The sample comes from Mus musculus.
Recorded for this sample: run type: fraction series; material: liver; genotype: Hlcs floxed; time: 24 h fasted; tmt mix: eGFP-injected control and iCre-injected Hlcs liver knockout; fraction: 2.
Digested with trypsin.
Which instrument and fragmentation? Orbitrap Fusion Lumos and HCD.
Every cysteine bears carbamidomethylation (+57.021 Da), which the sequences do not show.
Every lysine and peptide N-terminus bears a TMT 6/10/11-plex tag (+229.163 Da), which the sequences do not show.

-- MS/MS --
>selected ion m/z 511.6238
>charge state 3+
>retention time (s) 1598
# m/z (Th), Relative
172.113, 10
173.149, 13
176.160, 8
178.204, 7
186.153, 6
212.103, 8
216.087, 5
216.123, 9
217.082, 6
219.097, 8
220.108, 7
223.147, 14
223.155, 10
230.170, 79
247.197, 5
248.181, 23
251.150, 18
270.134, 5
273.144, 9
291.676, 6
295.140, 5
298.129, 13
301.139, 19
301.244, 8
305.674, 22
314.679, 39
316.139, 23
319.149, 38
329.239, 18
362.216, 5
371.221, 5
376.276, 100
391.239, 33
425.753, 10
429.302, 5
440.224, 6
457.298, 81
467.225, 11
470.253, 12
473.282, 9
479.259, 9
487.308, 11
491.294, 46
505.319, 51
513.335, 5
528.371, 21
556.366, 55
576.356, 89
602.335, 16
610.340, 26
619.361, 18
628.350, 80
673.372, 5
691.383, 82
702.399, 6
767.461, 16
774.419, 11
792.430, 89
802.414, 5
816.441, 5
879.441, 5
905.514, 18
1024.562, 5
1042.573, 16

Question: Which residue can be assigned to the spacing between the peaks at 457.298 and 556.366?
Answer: A gap of 99.068 fits valine (V), residue mass 99.068.

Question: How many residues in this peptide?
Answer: 9 residues.

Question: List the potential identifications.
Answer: VQVPNM[Oxidation]QDK 0.99

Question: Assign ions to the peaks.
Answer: y1 at 376.276, b2 at 457.298, intact tag at 230.170, b3 at 556.366, a3 at 528.371, b1 at 329.239, y3 at 619.361, b5 at 767.461, y3-NH3 at 602.335, a1 at 301.244, y4-CH4SO at 702.399, y5-CH4SO at 816.441, a2 at 429.302

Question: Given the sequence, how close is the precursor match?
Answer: Taking 511.6217 as the calculated m/z, the error equals +4.0 ppm.

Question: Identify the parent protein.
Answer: Splicing factor 3A subunit 1 (Sf3a1, Q8K4Z5), residues 707 to 715.

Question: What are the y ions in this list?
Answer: y1 and y3.

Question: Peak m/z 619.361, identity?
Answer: m/z 619.361: y3, the last 3 residues (QDK), charge 1+.